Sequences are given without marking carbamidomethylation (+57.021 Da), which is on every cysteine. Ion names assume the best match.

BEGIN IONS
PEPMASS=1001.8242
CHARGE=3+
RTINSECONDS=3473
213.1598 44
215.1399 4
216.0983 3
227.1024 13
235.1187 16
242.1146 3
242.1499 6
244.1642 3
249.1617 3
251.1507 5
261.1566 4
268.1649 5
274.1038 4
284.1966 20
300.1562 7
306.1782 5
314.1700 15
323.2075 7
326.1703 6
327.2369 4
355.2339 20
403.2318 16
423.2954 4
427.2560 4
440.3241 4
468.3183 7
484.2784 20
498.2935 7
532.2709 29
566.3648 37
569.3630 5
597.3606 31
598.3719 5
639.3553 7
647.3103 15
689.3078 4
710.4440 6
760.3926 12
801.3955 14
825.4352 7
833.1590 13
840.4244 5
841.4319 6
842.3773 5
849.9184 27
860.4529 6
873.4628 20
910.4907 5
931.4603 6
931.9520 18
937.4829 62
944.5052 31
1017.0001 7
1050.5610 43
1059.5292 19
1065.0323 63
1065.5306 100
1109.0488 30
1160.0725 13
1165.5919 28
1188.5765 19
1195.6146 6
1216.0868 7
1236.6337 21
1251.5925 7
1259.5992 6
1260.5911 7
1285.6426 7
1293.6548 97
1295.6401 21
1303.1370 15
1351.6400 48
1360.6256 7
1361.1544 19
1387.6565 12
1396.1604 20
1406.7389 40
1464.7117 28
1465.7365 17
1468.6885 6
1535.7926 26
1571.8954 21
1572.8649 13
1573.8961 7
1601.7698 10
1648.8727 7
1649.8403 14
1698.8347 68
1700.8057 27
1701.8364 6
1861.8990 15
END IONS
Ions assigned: y3 403.23 | y4 532.27 | y5 647.31 | y6 760.39 | y7 873.46 | y8 944.51 | y9 1059.53 | y10 1188.58 | y11 1351.64 | y12 1464.71 | y13 1601.77 | y13++ 801.40 | y14 1698.83 | y14++ 849.92 | y15 1861.90 | y15++ 931.46 | y18++ 1065.03 | y21++ 1216.09 | y22++ 1259.60 | y23++ 1303.14 | y24++ 1360.63 | y25++ 1396.16 | b2 213.16 | b3 284.20 | y25-NH3++ 1387.66 | internal-SPG 242.11 | internal-PGL 268.16 | internal-ADS 274.10 | internal-LAD 300.16 | y18++ iso1 1065.53
Assignment: VLADSSNTSPGLYPHLYEDALIDEVER 99%
Modified residues: none
Elemental formula: C132H203N33O47
Theoretical neutral mass: 3002.4509 Da
Precursor mass error: -0.0 ppm
Intensity explained: 44%
Bonds covered: 19 of 26
Taxon: Homo sapiens
Precursor neutral mass: 3002.451 Da
Residues whose order the peaks leave open: V1-L2, N7-S9, P10-L12, V25-R27

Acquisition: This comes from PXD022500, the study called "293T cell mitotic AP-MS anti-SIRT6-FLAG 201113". The biological material was derived from Homo sapiens. Sample details: strain: HEK293T; material: cells; treatment: paclitaxel (mitotic arrest); time: mitosis; medium: DMEM with 10% fetal bovine serum; extract: anti-FLAG immunoprecipitation, in-gel digest. The digest was prepared with trypsin. Recorded with HCD fragmentation (instrument: Q Exactive HF).